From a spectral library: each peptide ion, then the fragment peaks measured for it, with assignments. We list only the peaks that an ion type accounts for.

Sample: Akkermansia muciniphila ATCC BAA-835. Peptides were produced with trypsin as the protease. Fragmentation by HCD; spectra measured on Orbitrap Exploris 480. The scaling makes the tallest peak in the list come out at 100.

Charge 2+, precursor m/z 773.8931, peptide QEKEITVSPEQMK
129.102	62	y1-H2O
147.112	16	y1
241.081	8	b2-NH3
278.152	9	y2
355.161	55	internal-PEQ
368.193	11	b3-H2O
369.176	9	b3-NH3
497.238	8	b4-H2O
498.219	16	b4-NH3
535.248	8	y4
610.320	9	b5-H2O
611.307	11	b5-NH3
632.306	28	y5
719.338	36	y6
764.883	80	p-H2O++
765.383	100	p-NH3++
818.414	14	y7
919.455	42	y8
1032.540	25	y9
1161.581	17	y10
Assignment confidence: 0.99

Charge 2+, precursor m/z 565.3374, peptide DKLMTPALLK
129.102	100	y1-H2O
130.086	14	y1-NH3
147.113	42	y1
226.119	22	b2-H2O
244.129	18	b2
260.196	7	y2
339.203	11	b3-H2O
357.213	15	b3
499.307	6	y9-NH3++
541.371	25	y5
642.419	19	y6
773.460	35	y7
886.543	37	y8
Assignment confidence: 0.99

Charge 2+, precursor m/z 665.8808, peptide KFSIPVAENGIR
101.108	5	a1
175.119	13	y1
276.172	5	b2
448.294	11	a4
459.266	5	y4
476.288	12	b4
659.348	5	y6
758.412	5	y7
838.445	4	y8-NH3
855.469	100	y8
968.556	6	y9
1043.546	4	b10
1055.582	27	y10
1202.650	12	y11
Assignment confidence: 0.99

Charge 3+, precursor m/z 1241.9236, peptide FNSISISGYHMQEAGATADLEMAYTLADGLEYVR
120.081	12	immonium F
175.119	25	y1
262.119	20	b2
274.187	10	y2
331.140	19	b3-H2O
349.149	21	b3
358.159	8	internal-DLE
437.252	24	y3
444.223	13	b4-H2O
531.256	11	b5-H2O
566.293	23	y4
736.399	78	y6
851.425	63	y7
922.464	100	y8
982.438	12	b19-NH3++
990.941	23	b19++
1035.550	58	y9
1038.484	7	b20-H2O++
1038.967	7	b20-NH3++
1047.483	7	b20++
1047.981	11	b20++ M+1
1103.007	10	b21-H2O++
1106.512	9	b10
1112.011	9	b21++
1112.507	17	b21++ M+1
1136.592	78	y10
1281.635	8	y11-H2O
1299.658	79	y11
1370.691	48	y12
1494.671	7	b13
1501.743	29	y13
1565.708	9	b14
1630.791	16	y14
1693.770	9	b16
Assignment confidence: 0.90